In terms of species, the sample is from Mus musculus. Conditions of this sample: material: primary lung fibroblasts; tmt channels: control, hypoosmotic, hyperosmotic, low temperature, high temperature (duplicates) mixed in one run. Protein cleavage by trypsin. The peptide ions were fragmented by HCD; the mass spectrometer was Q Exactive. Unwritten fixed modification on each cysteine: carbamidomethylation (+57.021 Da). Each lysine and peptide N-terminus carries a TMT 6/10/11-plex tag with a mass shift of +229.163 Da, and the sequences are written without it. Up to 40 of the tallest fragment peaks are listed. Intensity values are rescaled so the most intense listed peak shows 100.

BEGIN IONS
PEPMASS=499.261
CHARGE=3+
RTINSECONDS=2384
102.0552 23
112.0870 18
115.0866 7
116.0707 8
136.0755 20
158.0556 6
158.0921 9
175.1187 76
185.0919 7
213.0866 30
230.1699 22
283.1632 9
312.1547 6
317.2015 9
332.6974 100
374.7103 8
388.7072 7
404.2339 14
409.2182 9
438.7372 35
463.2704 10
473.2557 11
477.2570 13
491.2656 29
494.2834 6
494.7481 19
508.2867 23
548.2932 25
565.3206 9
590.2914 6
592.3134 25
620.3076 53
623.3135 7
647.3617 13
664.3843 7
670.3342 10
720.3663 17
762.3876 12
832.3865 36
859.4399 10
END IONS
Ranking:
* RSSSEPDVAYR, very strong, 98%
Modifications: only the fixed ones; Formula: C60[13C]4H103N18[15N]O22; Calculated mass: 1494.7630 Da; Bond coverage: 6 of 10; Measured neutral mass: 1494.761 Da
Annotated peaks: {"102.06": "imm E", "112.09": "imm R-NH3", "136.08": "imm Y", "158.09": "y1-NH3", "175.12": "y1", "230.17": "intact tag", "312.15": "int PDV", "388.71": "b5^2+", "409.22": "y3", "491.27": "y4-NH3", "494.75": "b7^2+", "508.29": "y4", "623.31": "y5", "647.36": "b4", "720.37": "y6", "832.39": "y7-NH3"}